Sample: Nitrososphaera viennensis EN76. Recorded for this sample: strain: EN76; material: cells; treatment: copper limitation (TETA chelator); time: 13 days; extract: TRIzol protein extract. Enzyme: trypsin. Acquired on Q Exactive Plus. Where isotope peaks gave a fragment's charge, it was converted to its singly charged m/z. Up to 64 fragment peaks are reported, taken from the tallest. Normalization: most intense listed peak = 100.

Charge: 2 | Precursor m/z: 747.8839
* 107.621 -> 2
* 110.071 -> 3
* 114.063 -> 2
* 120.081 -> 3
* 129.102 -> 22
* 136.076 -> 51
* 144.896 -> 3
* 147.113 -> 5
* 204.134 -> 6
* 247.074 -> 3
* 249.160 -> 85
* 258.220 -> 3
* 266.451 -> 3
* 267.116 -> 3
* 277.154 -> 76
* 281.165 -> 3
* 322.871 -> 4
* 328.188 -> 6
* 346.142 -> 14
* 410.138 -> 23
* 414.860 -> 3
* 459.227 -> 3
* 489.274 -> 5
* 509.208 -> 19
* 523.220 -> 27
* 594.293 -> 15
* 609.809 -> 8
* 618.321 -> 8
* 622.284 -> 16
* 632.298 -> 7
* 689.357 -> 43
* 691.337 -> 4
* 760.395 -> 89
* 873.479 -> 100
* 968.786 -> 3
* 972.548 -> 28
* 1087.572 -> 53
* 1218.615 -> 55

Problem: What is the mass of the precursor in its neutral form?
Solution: The value is 1493.753 Da, the product of (m/z − 1.00728) and 2.

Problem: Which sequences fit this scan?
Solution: {"IYMDVIAAEREGK": 0.99}

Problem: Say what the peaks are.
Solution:
129.102,y1-H2O
136.076,immonium Y
147.113,y1
204.134,y2
247.074,internal MD
249.160,a2
277.154,b2
328.188,internal DVI
346.142,internal MDV
410.138,internal YMD
459.227,internal MDVI
489.274,y4
509.208,internal YMDV
523.220,b4
594.293,a5
609.809,y11++
618.321,y5
622.284,b5
689.357,y6
691.337,y12++
760.395,y7
873.479,y8
972.548,y9
1087.572,y10
1218.615,y11

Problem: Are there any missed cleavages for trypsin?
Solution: Count: 1. Location: after R10.

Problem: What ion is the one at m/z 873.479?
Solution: m/z 873.479, ion y8, the last 8 residues (IAAEREGK), charge 1+.

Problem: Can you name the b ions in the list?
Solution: b2, b4 and b5.